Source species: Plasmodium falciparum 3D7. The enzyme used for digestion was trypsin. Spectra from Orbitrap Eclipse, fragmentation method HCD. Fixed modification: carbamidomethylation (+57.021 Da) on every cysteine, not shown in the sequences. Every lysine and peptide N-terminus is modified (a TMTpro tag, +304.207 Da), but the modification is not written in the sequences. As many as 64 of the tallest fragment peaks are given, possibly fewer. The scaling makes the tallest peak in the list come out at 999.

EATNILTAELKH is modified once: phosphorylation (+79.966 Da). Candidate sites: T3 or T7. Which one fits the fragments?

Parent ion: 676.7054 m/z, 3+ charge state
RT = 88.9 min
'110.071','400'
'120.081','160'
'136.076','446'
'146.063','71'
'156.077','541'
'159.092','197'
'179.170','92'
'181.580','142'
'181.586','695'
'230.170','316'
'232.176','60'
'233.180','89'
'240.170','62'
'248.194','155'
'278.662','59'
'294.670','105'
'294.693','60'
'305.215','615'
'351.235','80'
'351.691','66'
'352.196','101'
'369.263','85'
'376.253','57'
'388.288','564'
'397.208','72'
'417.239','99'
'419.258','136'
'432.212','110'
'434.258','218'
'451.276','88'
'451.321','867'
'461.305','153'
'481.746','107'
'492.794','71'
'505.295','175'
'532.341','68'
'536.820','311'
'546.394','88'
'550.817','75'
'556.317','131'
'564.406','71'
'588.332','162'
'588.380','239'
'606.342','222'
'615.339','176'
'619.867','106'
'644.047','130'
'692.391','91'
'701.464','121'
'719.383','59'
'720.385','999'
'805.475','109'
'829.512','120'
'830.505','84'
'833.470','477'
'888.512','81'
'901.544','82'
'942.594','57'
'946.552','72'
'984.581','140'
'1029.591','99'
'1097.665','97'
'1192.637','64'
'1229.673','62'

With the modification on T7 there is a fit to b3 at 606.342, b4 at 720.385 and b5 at 833.470; with it on T3 there is not. The residue carrying it is T7: EATNILT(ph)AELKH.

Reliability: 99%
Labelled peaks: 720.385 b4; 305.215 whole tag; 156.077 y1; 833.470 b5; 110.071 immonium H; 588.380 y2; 606.342 b3; 434.258 b1; 505.295 b2; 588.332 b3-H2O; 984.581 y6-H3PO4; 644.047 prec-H3PO4³⁺; 701.464 y3; 805.475 a5; 1029.591 b7-H3PO4; 1097.665 y7-H3PO4; 692.391 a4; 451.276 y5²⁺; 830.505 y4; 901.544 y5; 351.235 y3²⁺; 946.552 b6; 492.794 y6-H3PO4²⁺; 1229.673 b9-H3PO4; 294.693 y2²⁺